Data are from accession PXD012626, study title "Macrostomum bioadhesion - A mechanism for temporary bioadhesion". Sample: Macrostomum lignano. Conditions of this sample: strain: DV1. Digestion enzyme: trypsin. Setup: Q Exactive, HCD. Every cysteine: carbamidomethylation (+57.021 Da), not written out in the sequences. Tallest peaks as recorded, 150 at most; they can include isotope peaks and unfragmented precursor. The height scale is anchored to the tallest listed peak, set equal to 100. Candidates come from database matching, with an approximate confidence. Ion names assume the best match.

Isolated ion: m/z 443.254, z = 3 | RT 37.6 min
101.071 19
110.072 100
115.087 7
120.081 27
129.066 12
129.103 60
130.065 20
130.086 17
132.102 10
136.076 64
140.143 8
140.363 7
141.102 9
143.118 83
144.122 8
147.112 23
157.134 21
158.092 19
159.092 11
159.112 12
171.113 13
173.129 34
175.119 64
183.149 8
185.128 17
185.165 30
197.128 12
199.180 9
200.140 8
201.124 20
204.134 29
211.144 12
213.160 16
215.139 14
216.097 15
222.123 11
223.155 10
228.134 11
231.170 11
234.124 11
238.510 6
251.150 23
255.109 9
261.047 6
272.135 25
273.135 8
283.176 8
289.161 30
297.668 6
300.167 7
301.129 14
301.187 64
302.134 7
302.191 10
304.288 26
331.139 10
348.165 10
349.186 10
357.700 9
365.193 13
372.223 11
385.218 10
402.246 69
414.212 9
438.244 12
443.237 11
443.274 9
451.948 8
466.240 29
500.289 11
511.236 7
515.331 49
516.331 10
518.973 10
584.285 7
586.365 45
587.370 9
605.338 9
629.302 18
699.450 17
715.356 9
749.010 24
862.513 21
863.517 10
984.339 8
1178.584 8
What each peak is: imm H 110.072, y3 402.246, a3 301.187, y1 175.119, imm Y 136.076, y4 515.331, y5 586.365, y2 289.161, b4 466.240, y2-NH3 272.135, int LH 251.150, int IA-CO 157.134, y7 862.513, y1-NH3 158.092, b5 629.302, y6 699.450, int IA 185.128, b2 216.097, int HY 301.129, int NLH 365.193, a4 438.244, int NL 228.134, y8²⁺ 500.289, a3 iso1 302.191, y7 iso1 863.517, y4 iso1 516.331, y3-NH3 385.218, int LH-CO 223.155, y5 iso1 587.370, int LHY 414.212, y10-NH3²⁺ 605.338, int NL-CO 200.140, int HY-CO 273.135
Best match: TNLHYIALLNR
Confidence in the match: almost certain, 99%
Modified residues: none | Molecular formula: C60H98N18O16 | Intensity explained: 51% | Backbone bonds with an ion: 9 of 10 | Neutral mass: 1326.740 Da